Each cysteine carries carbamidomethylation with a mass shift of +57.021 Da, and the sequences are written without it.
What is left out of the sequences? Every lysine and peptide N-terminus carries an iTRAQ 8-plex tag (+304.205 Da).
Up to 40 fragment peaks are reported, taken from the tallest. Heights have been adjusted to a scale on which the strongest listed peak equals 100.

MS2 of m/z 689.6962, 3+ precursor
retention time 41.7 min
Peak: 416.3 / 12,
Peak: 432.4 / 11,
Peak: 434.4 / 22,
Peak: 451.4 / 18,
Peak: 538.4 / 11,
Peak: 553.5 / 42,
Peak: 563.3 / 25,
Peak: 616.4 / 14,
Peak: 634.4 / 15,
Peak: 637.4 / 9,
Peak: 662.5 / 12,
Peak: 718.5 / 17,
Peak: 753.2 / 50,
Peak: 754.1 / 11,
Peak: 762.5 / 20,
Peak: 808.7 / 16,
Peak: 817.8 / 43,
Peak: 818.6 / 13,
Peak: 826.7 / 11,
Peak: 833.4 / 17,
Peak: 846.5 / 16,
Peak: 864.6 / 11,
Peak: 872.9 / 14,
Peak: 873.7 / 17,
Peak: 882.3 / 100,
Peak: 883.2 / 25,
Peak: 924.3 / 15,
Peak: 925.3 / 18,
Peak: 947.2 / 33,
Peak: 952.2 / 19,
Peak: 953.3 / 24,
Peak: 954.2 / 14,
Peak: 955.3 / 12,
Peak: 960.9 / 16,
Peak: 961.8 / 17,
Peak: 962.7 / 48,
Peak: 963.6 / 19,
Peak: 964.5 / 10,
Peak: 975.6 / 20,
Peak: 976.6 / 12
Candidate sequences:
- EEAQAEIEQYRLQR, very high, 99%
Bonds covered: 10 of 13
Precursor neutral mass: 2066.067 Da
Order not shown by the fragments: Q9-R11, L12-Q13
Identified fragments:
Peak: 416.3 / 12 (y3),
Peak: 432.4 / 11 (y6++),
Peak: 434.4 / 22 (b1),
Peak: 451.4 / 18 (n/a),
Peak: 538.4 / 11 (b7++),
Peak: 553.5 / 42 (y8++),
Peak: 563.3 / 25 (b2),
Peak: 616.4 / 14 (b3-H2O),
Peak: 634.4 / 15 (b3),
Peak: 637.4 / 9 (n/a),
Peak: 662.5 / 12 (n/a),
Peak: 718.5 / 17 (y5-NH3),
Peak: 753.2 / 50 (y12++),
Peak: 754.1 / 11 (n/a),
Peak: 762.5 / 20 (b4),
Peak: 808.7 / 16 (n/a),
Peak: 817.8 / 43 (y13++),
Peak: 818.6 / 13 (n/a),
Peak: 826.7 / 11 (b11++),
Peak: 833.4 / 17 (b5),
Peak: 846.5 / 16 (y6-NH3),
Peak: 864.6 / 11 (n/a),
Peak: 872.9 / 14 (n/a),
Peak: 873.7 / 17 (n/a),
Peak: 882.3 / 100 (n/a),
Peak: 883.2 / 25 (n/a),
Peak: 924.3 / 15 (n/a),
Peak: 925.3 / 18 (n/a),
Peak: 947.2 / 33 (b13++),
Peak: 952.2 / 19 (n/a),
Peak: 953.3 / 24 (n/a),
Peak: 954.2 / 14 (n/a),
Peak: 955.3 / 12 (n/a),
Peak: 960.9 / 16 (n/a),
Peak: 961.8 / 17 (n/a),
Peak: 962.7 / 48 (b6),
Peak: 963.6 / 19 (b6 13C),
Peak: 964.5 / 10 (n/a),
Peak: 975.6 / 20 (n/a),
Peak: 976.6 / 12 (n/a)

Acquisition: Source species: Rattus rattus. Recorded for this sample: material: INS-1E insulinoma cells; strain: INS-1E. The protease used was trypsin. Tandem mass spectra were obtained on LTQ Orbitrap Velos by means of CID fragmentation. Fragment masses are of low resolution, good to about 0.5 m/z.